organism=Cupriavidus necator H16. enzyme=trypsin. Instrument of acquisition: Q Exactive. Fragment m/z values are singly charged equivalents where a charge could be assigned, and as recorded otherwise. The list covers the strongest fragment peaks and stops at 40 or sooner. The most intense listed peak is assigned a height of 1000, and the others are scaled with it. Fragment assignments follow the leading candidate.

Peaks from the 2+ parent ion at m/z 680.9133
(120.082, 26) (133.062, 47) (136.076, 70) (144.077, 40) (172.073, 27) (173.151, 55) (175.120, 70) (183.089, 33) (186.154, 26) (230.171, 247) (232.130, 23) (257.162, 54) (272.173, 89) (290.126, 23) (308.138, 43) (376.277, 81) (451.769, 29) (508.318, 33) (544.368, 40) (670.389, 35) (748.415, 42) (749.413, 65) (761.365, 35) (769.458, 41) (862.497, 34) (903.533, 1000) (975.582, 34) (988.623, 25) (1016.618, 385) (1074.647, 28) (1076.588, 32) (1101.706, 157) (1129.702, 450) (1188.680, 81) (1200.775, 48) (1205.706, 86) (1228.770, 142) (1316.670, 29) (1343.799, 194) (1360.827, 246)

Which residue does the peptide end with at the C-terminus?
Asparagine (N).

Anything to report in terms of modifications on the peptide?
Yes, report a TMT 6/10/11-plex tag on the N-terminus and a TMT 6/10/11-plex tag on K3.

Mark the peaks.
b5 903.533, b7 1129.702, b6 1016.618, whole tag 230.171, parent 1360.827, a7 1101.706, b8 1228.770, a8 1200.775, y1 133.062, a6 988.623, y2 232.130

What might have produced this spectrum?
(+229.16)-SGK(+229.16)GDIIVN (0.90)